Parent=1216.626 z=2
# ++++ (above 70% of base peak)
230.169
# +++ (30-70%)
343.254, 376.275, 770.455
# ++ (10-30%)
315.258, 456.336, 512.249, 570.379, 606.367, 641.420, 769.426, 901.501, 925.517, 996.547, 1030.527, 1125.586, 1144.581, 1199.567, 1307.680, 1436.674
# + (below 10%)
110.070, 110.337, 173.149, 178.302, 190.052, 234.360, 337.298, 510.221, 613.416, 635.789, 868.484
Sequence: (tmt)-IINAEMENYEAGVYTEK(tmt)
Assignment confidence: 99%
Other contenders: none in contention
Mods: a TMT 6/10/11-plex tag on the N-terminus and a TMT 6/10/11-plex tag on K17; Theoretical neutral mass: 2431.2347 Da; Share of listed intensity explained: 82%; Bond coverage: 15 of 16; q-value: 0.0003; Neutral mass: 2431.237 Da
Peak annotations:
- 230.169: whole tag
- 343.254: b1
- 376.275: y1
- 770.455: b5
- 769.426: y4
- 456.336: b2
- 315.258: a1
- 570.379: b3
- 925.517: y6
- 606.367: y3
- 641.420: b4
- 996.547: y7
- 1436.674: b10
- 901.501: b6
- 1030.527: b7
- 1144.581: b8
- 1125.586: y8
- 613.416: a4
- 868.484: y5

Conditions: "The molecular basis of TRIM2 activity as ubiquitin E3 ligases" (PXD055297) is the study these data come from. Organisms in this study: Homo sapiens and Mus musculus. Sample conditions: method: TMT isobaric labelling, high pH reversed-phase fractionation, nanoLC-MS/MS DDA; fraction: fraction 10. The protease used was trypsin. Peptides were fragmented with HCD.